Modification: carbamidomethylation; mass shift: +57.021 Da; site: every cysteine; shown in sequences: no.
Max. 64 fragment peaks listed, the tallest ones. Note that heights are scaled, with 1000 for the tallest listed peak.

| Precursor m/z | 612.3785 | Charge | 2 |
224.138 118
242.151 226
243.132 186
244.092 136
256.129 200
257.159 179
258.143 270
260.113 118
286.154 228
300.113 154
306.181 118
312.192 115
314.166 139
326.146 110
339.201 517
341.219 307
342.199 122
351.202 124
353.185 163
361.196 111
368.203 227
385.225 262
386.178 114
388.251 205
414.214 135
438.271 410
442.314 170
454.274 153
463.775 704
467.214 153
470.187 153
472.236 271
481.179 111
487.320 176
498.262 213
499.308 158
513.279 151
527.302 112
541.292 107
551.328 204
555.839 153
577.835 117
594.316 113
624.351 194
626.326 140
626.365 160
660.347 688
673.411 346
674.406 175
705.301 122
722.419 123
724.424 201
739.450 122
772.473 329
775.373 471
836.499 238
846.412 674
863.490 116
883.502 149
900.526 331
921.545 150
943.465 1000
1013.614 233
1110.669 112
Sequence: IPLQVWVIQK
Confidence in the match: confident
Modifications: none
Molecular formula: C60H98N14O13
Mass error: -1.1 ppm
Bonds covered: 7 of 9
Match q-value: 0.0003
Ions assigned: 257.159 [y2-H2O] | 258.143 [y2-NH3] | 388.251 [y3] | 487.320 [y4] | 555.839 [y9++] | 673.411 [y5] | 772.473 [y6] | 836.499 [b7] | 883.502 [y7-NH3] | 900.526 [y7] | 1013.614 [y8] | 1110.669 [y9]

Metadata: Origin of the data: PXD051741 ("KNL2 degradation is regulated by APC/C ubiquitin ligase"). Sample source (organism): Arabidopsis thaliana. The protease here was trypsin. Source instrument: maXis.